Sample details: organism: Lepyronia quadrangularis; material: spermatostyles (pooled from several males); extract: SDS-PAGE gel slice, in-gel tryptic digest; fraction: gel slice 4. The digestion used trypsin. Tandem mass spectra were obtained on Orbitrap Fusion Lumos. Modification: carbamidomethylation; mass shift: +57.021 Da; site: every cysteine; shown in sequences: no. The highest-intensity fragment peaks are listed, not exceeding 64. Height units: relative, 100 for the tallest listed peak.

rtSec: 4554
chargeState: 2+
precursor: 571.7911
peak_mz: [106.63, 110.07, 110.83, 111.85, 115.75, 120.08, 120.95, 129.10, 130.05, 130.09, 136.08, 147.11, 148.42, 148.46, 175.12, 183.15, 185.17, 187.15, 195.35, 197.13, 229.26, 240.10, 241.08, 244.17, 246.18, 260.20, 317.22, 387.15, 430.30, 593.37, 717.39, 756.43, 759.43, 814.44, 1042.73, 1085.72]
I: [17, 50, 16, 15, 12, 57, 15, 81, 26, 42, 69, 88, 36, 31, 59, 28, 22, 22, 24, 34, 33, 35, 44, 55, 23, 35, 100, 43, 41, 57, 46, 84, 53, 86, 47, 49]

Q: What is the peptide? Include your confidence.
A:
* [Acetyl]-SEQYYIAVK (prob. 99%)

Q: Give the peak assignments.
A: y1-H2O 129.10; b1 130.05; y1-NH3 130.09; immonium Y 136.08; y1 147.11; b2-H2O 241.08; y2 246.18; y3 317.22; b3 387.15; y4 430.30; y5 593.37; y6 756.43

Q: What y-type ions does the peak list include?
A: y1, y2, y3, y4, y5 and y6.

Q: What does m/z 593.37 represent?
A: The ion y5 gives the peak at m/z 593.37; it corresponds to the last 5 residues (YIAVK), charge 1+.